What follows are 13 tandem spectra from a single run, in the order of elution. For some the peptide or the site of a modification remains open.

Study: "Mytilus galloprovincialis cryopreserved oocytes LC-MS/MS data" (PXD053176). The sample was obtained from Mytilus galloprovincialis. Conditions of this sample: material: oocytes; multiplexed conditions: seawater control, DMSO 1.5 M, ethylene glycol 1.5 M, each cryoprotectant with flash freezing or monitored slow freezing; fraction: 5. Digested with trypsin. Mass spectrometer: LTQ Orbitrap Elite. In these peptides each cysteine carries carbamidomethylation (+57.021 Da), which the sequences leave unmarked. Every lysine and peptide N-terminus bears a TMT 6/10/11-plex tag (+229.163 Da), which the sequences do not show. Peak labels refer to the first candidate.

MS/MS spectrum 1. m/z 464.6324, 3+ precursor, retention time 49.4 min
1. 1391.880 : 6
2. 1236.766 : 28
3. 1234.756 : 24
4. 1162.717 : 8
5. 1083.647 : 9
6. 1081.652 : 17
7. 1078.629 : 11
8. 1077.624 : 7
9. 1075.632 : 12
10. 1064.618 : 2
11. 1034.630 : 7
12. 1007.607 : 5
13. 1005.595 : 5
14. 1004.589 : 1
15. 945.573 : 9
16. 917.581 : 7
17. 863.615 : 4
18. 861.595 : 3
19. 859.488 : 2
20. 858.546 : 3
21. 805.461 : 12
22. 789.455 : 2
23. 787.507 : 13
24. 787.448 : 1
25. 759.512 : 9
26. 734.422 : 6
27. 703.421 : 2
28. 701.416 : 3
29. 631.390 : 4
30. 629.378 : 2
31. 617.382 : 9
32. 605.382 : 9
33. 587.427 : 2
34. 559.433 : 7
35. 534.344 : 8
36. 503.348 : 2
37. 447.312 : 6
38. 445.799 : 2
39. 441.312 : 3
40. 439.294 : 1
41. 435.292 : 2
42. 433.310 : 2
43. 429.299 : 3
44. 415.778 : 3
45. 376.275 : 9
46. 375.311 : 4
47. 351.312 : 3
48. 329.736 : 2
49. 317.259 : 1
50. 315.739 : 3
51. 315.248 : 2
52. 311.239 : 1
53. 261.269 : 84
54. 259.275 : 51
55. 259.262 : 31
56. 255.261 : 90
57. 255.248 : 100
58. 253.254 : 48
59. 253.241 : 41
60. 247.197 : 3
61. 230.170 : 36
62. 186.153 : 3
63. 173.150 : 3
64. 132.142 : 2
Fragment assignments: y1 at 376.275; y2 at 447.312; y3 at 534.344; y4 at 605.382; y5 at 734.422; y6 at 805.461; b1 at 587.427; b2(2+) at 329.736; b3 at 787.507; b4 at 858.546; b5 at 945.573; y2-H2O at 429.299; y6-H2O at 787.448; a1 at 559.433; a3 at 759.512; a5 at 917.581; precursor at 1391.880; intact tag at 230.170
Peptide matches:
  KAEASAK | 90%
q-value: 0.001

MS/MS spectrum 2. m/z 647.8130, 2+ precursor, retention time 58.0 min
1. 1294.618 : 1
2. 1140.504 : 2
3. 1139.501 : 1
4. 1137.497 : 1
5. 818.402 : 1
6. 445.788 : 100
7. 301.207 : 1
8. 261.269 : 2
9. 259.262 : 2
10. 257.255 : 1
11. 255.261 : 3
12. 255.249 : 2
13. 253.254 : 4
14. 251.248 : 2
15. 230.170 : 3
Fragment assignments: b1 at 301.207; b8 at 818.402; precursor at 1294.618; intact tag at 230.170
Peptide matches:
  AMSAGGGGMGGGR | 60%

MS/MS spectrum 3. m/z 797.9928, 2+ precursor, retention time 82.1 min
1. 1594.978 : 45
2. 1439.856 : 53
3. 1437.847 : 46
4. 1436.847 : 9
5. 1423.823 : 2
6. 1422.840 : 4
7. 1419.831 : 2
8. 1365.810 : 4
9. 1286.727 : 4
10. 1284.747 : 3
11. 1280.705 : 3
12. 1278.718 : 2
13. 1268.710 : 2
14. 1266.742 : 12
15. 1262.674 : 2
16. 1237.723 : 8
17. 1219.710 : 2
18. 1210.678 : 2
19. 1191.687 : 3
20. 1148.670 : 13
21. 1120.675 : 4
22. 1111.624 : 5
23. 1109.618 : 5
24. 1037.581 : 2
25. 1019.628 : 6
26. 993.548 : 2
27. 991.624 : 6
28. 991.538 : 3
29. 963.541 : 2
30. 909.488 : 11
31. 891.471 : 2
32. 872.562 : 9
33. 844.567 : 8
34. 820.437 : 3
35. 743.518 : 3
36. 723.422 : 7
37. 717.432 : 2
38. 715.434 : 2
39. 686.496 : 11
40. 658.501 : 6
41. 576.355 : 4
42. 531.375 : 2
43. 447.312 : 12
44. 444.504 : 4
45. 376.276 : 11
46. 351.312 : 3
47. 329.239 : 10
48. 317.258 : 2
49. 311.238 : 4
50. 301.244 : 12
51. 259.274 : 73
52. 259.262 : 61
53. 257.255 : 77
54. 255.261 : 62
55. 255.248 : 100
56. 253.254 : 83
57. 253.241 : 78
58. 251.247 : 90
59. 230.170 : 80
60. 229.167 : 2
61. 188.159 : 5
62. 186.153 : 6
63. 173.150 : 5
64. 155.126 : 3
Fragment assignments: y1 at 376.276; y2 at 447.312; y3 at 576.355; y4 at 723.422; y6 at 909.488; y7 at 1266.742; b1 at 329.239; b2 at 686.496; b3 at 743.518; b4 at 872.562; b5 at 1019.628; b6 at 1148.670; b7 at 1219.710; y6-H2O at 891.471; a1 at 301.244; a2 at 658.501; a4 at 844.567; a6 at 1120.675; precursor at 1594.978; intact tag at 230.170
Peptide matches:
  VKGEFEAK | 90%
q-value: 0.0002

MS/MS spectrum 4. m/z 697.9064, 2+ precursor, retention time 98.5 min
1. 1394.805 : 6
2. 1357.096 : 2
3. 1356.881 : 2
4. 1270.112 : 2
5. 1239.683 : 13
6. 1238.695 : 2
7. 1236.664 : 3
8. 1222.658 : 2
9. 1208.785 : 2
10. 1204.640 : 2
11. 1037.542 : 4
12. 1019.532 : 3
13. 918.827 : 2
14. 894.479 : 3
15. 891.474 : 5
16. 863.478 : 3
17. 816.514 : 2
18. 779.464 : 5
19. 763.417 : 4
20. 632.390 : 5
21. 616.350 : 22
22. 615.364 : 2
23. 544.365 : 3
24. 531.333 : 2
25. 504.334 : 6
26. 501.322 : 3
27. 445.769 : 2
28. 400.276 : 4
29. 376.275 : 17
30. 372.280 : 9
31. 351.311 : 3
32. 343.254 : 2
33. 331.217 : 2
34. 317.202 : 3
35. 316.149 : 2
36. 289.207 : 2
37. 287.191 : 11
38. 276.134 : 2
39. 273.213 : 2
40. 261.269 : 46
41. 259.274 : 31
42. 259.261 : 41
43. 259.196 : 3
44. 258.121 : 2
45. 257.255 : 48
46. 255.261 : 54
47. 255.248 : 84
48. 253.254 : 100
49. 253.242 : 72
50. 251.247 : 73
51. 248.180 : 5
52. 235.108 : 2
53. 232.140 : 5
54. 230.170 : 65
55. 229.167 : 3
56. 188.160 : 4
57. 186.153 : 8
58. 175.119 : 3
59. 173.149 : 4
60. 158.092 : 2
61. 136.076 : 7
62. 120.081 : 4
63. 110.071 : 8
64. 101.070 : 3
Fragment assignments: y1 at 376.275; y2 at 504.334; y3 at 632.390; y4 at 779.464; y5 at 894.479; b1 at 287.191; b2 at 400.276; b3 at 501.322; b4 at 616.350; b5 at 763.417; b6 at 891.474; b7 at 1019.532; y3-NH3 at 615.364; a1 at 259.196; a2 at 372.280; a6 at 863.478; precursor at 1394.805; Q immonium at 101.070; F immonium at 120.081; intact tag at 230.170
Peptide matches:
  GLTDFQQK | 90%
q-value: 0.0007
Species: Mytilus galloprovincialis

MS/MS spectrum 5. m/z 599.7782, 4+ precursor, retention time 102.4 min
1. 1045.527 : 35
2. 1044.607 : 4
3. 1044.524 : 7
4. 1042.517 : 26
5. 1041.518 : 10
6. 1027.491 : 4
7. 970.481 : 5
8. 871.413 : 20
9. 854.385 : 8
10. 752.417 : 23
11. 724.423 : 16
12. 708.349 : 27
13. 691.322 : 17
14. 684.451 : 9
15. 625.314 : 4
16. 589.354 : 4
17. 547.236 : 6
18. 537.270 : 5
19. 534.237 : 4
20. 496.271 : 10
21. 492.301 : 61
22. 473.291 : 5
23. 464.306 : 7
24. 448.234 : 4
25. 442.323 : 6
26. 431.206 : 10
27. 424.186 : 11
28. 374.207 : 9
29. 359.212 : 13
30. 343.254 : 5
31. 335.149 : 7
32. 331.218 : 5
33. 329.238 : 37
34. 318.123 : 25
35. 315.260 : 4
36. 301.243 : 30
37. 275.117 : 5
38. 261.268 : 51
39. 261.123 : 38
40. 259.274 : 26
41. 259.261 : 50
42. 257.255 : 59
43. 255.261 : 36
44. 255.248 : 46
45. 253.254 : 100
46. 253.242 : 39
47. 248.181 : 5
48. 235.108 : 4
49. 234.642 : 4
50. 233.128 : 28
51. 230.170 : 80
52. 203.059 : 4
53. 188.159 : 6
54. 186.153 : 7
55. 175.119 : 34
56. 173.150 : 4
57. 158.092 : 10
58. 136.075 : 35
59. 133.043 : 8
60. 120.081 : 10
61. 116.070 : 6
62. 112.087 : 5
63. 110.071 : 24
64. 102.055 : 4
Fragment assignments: y1 at 175.119; b1 at 359.212; b2 at 496.271; b3 at 625.314; y1-NH3 at 158.092; a1 at 331.218; E immonium at 102.055; H immonium at 110.071; R-NH3 immonium at 112.087; F immonium at 120.081; Y immonium at 136.075; intact tag at 230.170
Peptide matches:
  EHEVYAAFEHNGDMTNFR | 90%
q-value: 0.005
Further peaks fit a co-eluting peptide: VYPYLCR (2+), giving y2 at 335.149; y3 at 448.234; b2 at 492.301; b3 at 589.354; y5 at 708.349; b4 at 752.417; y6 at 871.413

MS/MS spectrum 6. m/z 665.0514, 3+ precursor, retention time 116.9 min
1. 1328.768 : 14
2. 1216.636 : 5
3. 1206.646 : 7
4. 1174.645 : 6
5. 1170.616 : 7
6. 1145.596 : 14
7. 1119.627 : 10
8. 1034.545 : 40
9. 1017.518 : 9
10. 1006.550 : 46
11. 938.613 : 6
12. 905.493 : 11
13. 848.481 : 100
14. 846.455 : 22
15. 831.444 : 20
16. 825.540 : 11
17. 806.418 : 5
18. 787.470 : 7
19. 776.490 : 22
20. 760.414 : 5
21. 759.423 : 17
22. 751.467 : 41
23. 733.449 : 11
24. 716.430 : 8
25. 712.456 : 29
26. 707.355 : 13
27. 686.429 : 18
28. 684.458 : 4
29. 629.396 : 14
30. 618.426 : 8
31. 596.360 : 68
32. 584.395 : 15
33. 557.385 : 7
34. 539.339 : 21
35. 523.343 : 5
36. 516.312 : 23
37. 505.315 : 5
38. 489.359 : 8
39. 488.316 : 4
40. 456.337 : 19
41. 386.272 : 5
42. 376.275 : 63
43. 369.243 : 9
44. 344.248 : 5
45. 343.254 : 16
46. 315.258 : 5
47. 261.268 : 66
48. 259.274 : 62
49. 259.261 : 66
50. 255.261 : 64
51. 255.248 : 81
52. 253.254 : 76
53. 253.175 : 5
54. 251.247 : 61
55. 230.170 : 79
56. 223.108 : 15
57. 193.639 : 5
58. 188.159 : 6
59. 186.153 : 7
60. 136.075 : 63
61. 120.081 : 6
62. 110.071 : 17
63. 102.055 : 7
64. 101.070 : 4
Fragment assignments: y1 at 376.275; y2 at 505.315; y5 at 831.444; b1 at 343.254; b2 at 456.337; b3 at 584.395; b4 at 712.456; b5 at 825.540; b6 at 938.613; y11-H2O(2+) at 760.414; a1 at 315.258; a4 at 684.458; Q immonium at 101.070; E immonium at 102.055; H immonium at 110.071; intact tag at 230.170
Peptide matches:
  ILQQIIHSPNDEK | 90%
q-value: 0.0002
Species: Mytilus galloprovincialis

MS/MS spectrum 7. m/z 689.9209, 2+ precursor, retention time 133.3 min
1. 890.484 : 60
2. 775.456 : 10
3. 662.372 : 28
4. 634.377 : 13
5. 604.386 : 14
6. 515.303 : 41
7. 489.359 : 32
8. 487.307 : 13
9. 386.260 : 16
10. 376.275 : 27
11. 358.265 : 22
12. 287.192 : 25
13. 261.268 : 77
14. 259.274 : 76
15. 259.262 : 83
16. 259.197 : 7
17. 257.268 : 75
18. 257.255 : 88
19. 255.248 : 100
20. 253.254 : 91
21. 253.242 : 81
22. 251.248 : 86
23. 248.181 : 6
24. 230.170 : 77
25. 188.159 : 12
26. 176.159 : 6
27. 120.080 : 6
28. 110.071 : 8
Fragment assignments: y1 at 376.275; y2 at 489.359; y3 at 604.386; b1 at 287.192; b2 at 386.260; b3 at 515.303; b4 at 662.372; b5 at 775.456; b6 at 890.484; a1 at 259.197; a2 at 358.265; a3 at 487.307; a4 at 634.377; F immonium at 120.080; intact tag at 230.170
Peptide matches:
  GVEFIDIK | 99%
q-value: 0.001
Species: Mytilus galloprovincialis

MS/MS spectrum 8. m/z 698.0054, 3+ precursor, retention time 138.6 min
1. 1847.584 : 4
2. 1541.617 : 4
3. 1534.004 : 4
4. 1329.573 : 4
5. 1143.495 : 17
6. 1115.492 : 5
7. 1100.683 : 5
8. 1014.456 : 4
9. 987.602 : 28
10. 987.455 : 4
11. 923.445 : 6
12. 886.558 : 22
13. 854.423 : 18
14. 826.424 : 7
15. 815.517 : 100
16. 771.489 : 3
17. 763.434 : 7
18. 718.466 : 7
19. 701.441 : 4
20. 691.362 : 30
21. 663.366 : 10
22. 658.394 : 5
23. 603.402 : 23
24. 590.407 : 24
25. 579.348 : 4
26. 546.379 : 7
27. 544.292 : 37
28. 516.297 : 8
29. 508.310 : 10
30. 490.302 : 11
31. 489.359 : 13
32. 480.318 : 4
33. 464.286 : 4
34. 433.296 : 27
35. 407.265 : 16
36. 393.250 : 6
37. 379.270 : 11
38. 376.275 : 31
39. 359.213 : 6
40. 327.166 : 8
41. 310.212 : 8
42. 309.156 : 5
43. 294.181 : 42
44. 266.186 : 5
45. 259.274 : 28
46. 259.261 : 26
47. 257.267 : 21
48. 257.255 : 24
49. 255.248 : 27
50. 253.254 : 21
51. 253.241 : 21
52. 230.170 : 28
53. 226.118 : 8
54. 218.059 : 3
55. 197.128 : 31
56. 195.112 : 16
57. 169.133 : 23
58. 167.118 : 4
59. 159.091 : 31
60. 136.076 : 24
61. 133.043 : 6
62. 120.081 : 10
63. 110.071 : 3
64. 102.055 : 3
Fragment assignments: y1 at 376.275; y2 at 433.296; y3 at 546.379; y4 at 603.402; y5 at 763.434; b1 at 359.213; b3 at 544.292; b4 at 691.362; b5 at 854.423; b6 at 1014.456; b7 at 1143.495; b8 at 1329.573; a3 at 516.297; a4 at 663.366; a5 at 826.424; E immonium at 102.055; F immonium at 120.081; C(cam) immonium at 133.043; Y immonium at 136.076; W immonium at 159.091; intact tag at 230.170
Peptide matches:
  EGQFYCEWCGLGK | 99%
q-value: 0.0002
Species: Mytilus galloprovincialis

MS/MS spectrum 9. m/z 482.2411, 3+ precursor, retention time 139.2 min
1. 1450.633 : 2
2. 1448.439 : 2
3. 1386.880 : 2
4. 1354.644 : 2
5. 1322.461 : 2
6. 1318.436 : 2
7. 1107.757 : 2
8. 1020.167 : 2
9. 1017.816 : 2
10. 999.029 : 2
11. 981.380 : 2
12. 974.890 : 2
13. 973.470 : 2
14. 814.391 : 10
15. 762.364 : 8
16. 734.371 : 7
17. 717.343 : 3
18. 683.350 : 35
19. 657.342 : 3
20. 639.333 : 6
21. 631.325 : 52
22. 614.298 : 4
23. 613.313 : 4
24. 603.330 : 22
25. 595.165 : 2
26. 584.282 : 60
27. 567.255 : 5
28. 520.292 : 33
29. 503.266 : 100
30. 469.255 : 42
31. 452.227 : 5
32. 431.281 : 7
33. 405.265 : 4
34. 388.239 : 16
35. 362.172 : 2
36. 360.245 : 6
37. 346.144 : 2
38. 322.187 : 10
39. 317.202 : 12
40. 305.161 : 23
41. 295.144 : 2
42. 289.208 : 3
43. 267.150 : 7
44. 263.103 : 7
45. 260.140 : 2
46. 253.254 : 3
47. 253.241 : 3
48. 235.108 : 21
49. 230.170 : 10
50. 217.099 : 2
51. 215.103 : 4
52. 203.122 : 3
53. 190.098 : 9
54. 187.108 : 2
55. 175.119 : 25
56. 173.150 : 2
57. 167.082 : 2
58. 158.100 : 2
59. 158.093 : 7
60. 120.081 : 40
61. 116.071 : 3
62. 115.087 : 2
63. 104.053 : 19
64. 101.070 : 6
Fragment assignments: y1 at 175.119; y2 at 322.187; y3 at 469.255; y4 at 584.282; y5 at 683.350; y6 at 814.391; b1 at 317.202; b2 at 388.239; b3 at 503.266; b4 at 631.325; b5 at 762.364; y1-NH3 at 158.093; y2-NH3 at 305.161; y3-NH3 at 452.227; y4-NH3 at 567.255; b4-H2O at 613.313; b4-NH3 at 614.298; a1 at 289.208; a2 at 360.245; a4 at 603.330; a5 at 734.371; internal VD-CO at 187.108; internal VD at 215.103; internal DF-CO at 235.108; internal DF at 263.103; internal FF-CO at 267.150; internal FF at 295.144; internal MVD at 346.144; internal VDF at 362.172; Q immonium at 101.070; M immonium at 104.053; F immonium at 120.081; intact tag at 230.170
Peptide matches:
  SADQMVDFFR | 99%
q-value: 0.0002
Species: Mytilus galloprovincialis

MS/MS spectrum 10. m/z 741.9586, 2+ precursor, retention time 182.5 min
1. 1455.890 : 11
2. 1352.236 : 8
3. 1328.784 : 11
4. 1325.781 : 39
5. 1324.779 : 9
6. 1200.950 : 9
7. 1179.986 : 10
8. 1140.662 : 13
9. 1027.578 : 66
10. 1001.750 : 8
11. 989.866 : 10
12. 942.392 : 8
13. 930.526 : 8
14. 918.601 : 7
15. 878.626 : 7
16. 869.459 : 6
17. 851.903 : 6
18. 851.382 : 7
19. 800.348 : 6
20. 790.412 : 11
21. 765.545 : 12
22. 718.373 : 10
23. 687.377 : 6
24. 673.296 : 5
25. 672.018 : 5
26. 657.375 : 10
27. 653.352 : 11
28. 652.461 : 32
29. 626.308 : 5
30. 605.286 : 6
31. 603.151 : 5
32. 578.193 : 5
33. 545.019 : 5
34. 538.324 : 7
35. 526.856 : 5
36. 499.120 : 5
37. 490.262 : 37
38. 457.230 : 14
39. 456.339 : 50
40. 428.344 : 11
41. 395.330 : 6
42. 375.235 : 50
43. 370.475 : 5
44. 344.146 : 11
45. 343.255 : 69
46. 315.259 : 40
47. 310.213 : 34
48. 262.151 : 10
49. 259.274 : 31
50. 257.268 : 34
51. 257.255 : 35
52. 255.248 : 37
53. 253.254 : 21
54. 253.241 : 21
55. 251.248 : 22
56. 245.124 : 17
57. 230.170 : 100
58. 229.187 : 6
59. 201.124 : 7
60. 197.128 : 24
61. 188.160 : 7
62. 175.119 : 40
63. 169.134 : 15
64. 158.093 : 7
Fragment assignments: y1 at 175.119; y2 at 262.151; y3 at 375.235; y4 at 490.262; y5 at 605.286; y6 at 718.373; y8 at 930.526; y9 at 1027.578; y10 at 1140.662; b1 at 343.255; b2 at 456.339; b4 at 652.461; b5 at 765.545; b6 at 878.626; y1-NH3 at 158.093; y2-NH3 at 245.124; a1 at 315.259; a2 at 428.344; internal PV-CO at 169.134; internal PV at 197.128; internal IS at 201.124; internal LPV at 310.213; internal LDD at 344.146; internal LLDD at 457.230; internal PVLLD at 538.324; internal PVLLDD at 653.352; intact tag at 230.170
Peptide matches:
  LLPVLLDDISR | 99%
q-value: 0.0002
Species: Mytilus galloprovincialis

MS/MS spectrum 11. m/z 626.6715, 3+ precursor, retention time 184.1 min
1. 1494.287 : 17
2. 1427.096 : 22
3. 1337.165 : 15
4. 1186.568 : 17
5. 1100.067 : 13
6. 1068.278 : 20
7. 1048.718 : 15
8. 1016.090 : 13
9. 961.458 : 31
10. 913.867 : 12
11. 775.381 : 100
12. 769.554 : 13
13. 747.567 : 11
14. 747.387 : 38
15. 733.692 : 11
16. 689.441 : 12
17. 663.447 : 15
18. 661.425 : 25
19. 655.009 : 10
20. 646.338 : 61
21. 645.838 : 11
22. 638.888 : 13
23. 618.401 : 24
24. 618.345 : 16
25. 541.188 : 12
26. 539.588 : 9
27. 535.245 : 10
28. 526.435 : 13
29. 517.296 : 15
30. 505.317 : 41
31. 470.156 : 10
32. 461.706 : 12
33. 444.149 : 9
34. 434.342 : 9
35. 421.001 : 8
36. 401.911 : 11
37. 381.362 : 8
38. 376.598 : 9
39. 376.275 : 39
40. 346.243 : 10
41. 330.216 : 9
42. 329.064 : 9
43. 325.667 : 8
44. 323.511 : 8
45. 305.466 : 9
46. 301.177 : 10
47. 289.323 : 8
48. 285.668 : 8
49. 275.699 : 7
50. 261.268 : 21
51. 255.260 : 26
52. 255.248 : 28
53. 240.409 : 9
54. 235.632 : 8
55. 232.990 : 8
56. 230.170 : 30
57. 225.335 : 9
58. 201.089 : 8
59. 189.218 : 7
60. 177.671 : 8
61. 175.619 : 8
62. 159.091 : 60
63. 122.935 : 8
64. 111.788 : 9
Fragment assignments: y1 at 376.275; y2 at 505.317; y3 at 618.401; y4 at 689.441; b2 at 517.296; b3 at 646.338; b4 at 775.381; b5 at 961.458; a3 at 618.345; a4 at 747.387; W immonium at 159.091; intact tag at 230.170
Peptide matches:
  TWEEWVEAIEK | 99%
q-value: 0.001

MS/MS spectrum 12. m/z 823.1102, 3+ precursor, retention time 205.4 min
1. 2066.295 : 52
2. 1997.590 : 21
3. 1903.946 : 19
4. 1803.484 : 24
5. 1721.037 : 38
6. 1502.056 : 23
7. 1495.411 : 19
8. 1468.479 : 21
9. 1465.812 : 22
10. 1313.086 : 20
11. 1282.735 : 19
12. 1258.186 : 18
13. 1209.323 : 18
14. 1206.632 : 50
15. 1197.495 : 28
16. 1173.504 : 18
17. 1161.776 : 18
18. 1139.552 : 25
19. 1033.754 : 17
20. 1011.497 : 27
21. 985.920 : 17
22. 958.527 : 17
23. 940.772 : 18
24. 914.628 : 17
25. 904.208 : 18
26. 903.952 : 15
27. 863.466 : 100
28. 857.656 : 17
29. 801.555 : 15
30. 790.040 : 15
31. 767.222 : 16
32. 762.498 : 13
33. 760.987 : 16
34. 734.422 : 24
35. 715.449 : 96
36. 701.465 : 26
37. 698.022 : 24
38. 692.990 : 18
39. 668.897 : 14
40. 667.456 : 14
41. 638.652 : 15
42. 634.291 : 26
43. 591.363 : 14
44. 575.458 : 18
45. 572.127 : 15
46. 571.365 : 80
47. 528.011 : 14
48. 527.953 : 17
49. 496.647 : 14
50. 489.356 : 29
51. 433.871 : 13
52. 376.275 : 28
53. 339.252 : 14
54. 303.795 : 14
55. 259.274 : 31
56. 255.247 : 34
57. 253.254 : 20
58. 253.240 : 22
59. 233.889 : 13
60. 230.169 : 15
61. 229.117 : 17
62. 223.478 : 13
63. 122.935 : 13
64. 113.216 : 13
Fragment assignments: y1 at 376.275; y2 at 489.356; y4 at 715.449; b3 at 571.365; b4 at 734.422; b5 at 863.466; intact tag at 230.169
Peptide matches:
  LIDYEM[+15.9949]QLLDAAMPELK | 45%
  LIDYEMQLLDAAM[+15.9949]PELK | 40%
Species: Mytilus galloprovincialis

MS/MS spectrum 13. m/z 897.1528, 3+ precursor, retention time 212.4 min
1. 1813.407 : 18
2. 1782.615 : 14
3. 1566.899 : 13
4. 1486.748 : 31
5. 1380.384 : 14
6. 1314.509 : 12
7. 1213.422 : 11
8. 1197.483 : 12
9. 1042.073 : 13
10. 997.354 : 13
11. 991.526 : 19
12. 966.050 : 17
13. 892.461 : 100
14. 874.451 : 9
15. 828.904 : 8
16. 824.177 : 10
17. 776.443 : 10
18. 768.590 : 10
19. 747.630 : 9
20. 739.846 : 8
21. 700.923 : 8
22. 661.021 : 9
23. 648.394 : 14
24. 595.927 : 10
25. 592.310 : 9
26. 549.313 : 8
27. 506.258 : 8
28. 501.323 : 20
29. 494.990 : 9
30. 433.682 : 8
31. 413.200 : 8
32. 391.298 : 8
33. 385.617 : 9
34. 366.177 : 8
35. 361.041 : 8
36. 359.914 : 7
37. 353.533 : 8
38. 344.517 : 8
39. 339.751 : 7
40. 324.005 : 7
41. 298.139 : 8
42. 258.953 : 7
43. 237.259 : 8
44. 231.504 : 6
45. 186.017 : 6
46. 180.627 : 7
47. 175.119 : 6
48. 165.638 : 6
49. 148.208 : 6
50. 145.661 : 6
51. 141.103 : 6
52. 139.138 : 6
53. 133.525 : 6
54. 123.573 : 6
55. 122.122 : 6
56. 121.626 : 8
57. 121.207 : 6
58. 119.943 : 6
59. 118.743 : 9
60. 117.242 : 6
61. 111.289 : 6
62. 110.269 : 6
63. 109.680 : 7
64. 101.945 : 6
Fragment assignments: y1 at 175.119; y5 at 549.313; y14 at 1486.748; b3 at 501.323; b4 at 648.394; b6 at 892.461; b7 at 991.526; b6-H2O at 874.451; internal PAE at 298.139
Peptide matches:
  GITFEDVLVPAENVLGQEGLGFR | 90%
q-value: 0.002
Species: Mytilus galloprovincialis